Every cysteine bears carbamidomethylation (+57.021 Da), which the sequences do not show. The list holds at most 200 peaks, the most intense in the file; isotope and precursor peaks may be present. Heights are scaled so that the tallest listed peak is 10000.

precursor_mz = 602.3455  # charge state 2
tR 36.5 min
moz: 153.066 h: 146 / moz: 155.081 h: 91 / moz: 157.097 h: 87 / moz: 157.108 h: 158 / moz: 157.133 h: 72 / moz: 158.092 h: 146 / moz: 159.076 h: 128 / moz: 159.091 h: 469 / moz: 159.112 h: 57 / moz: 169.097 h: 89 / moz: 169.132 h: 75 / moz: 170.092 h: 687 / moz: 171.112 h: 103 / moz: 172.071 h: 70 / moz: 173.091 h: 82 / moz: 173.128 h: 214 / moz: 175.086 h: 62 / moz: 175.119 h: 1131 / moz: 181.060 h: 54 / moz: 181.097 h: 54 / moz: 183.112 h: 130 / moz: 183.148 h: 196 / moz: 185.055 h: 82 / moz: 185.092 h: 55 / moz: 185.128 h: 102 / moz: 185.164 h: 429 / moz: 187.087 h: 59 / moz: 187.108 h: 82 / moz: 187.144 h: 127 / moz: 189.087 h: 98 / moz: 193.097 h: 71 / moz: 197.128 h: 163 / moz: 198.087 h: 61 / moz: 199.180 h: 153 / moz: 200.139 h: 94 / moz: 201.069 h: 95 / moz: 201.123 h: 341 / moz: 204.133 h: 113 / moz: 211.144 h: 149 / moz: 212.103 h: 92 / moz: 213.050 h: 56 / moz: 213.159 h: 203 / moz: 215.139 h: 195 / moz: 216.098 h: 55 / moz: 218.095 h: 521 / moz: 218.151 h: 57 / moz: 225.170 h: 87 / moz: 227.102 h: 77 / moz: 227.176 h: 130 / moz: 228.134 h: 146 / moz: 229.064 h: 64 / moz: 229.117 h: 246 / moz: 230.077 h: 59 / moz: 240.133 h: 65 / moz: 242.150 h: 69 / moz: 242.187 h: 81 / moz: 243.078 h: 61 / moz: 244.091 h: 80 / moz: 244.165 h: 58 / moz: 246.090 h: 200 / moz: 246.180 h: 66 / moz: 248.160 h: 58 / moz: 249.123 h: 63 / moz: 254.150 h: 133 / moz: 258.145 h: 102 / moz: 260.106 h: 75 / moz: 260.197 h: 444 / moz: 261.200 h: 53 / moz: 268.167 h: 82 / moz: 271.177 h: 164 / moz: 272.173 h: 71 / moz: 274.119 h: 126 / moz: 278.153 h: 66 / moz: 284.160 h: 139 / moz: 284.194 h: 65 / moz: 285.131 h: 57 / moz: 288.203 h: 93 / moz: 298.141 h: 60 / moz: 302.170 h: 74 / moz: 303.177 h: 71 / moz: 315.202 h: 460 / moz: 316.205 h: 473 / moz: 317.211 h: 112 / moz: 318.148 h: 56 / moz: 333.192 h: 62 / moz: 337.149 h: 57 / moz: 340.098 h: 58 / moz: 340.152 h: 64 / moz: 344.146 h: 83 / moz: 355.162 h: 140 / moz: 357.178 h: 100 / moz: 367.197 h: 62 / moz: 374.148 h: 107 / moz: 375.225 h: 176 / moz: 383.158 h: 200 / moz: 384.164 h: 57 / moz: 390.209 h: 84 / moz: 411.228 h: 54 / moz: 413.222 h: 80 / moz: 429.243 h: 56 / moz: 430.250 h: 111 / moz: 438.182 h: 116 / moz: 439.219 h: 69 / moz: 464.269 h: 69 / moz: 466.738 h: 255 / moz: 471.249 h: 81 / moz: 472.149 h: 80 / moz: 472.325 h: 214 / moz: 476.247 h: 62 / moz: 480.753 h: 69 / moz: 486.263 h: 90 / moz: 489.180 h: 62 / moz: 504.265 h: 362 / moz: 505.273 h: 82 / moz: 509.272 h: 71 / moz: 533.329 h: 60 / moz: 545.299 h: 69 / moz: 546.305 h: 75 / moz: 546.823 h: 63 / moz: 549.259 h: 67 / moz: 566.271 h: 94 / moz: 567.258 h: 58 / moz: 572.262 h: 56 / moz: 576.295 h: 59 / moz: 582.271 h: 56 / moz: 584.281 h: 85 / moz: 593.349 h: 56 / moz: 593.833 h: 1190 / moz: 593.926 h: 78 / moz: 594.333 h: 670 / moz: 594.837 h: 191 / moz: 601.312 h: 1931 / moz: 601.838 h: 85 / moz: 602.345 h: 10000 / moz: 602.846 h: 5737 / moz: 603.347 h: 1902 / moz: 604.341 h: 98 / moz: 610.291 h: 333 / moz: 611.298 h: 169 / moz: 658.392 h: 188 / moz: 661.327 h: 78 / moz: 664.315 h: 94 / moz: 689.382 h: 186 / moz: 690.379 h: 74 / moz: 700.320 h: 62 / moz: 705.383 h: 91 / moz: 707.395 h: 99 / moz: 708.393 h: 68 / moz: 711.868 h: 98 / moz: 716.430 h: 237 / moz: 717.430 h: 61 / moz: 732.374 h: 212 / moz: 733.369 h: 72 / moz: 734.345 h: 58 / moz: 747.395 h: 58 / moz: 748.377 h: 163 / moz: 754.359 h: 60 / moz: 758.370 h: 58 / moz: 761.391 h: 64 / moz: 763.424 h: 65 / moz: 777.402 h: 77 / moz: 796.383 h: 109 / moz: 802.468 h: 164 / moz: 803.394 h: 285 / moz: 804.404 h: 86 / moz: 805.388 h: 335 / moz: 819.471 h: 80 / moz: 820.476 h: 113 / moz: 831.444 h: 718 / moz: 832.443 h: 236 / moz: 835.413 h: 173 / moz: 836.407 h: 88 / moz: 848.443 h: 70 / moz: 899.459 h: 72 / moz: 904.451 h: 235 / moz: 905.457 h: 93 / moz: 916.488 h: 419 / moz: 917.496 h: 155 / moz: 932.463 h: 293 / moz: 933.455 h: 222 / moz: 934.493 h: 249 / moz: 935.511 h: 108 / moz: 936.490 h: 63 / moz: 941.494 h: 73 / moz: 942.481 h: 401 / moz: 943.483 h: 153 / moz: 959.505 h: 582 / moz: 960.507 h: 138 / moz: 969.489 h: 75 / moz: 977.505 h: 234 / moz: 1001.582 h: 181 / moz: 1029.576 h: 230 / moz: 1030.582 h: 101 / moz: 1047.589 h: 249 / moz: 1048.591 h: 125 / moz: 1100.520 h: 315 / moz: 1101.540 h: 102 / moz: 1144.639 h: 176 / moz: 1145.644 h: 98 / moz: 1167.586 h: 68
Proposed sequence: RIFEGEALLR - 99%
Monoisotopic mass: 1202.6772 Da
Intensity explained: 50%
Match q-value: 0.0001
Observed mass: 1202.676 Da
Order taken from the database: F3-E4
Peak assignments:
* 157.108 = y1-H2O
* 158.092 = y1-NH3
* 175.119 = y1
* 271.177 = y2-NH3
* 288.203 = y2
* 302.170 = b5++
* 472.325 = y4
* 546.305 = b4
* 593.349 = prec-H2O++
* 593.833 = prec-NH3++
* 594.333 = prec-NH3++ 13C
* 594.837 = prec-NH3++ 13C2
* 602.345 = prec++
* 602.846 = prec++ 13C
* 603.347 = prec++ 13C2
* 658.392 = y6
* 732.374 = b6
* 803.394 = b7
* 804.404 = b7 13C
* 899.459 = b8-NH3
* 916.488 = b8
* 917.496 = b8 13C
* 934.493 = y8
* 1001.582 = a9
* 1029.576 = b9
* 1030.582 = b9 13C
* 1047.589 = y9
* 1048.591 = y9 13C

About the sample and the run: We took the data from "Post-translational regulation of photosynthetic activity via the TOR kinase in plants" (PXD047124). Source species: Nicotiana benthamiana. Conditions of this sample: material: leaf; treatment: biotin labelling; time: 2 h; extract: streptavidin enrichment of biotinylated proteins. enzyme=trypsin. The instrument in this experiment was Q Exactive; ions were fragmented by HCD.